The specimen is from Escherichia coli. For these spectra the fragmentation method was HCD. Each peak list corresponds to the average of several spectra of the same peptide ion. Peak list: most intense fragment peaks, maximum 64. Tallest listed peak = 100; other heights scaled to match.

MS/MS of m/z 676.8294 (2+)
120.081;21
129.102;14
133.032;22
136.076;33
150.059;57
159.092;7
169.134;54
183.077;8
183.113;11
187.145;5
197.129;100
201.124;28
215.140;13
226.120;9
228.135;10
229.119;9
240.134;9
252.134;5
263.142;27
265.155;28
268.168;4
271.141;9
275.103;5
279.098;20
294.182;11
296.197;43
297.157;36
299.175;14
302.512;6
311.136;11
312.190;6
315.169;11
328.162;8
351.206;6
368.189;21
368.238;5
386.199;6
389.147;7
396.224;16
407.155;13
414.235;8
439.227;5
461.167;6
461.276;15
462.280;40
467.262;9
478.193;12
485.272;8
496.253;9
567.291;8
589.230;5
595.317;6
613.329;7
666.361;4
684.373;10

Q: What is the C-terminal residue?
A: Methionine (M)

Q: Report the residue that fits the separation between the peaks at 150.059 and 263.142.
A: Subtraction gives 113.083, which matches the residue mass of leucine or isoleucine (L/I) (113.084).

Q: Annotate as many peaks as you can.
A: 150.059: y1+ | 297.157: b4-H2O+ | 136.076: imm(Y) | 263.142: y2+ | 396.224: b5-H2O+ | 299.175: int. VAQ | 407.155: int. QYD | 478.193: int. AQYD | 315.169: b4+ | 684.373: b8+ | 228.135: b3+ | 467.262: b6-H2O+ | 271.141: int. AQA | 414.235: b5+ | 328.162: int. QAQ | 485.272: b6+ | 613.329: b7+ | 386.199: int. SVAQ | 595.317: b7-H2O+ | 666.361: b8-H2O+

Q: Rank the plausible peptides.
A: AGVSVAQAQYDLM
How sure: confident, 99%

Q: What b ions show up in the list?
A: b3, b4, b5, b6, b7 and b8.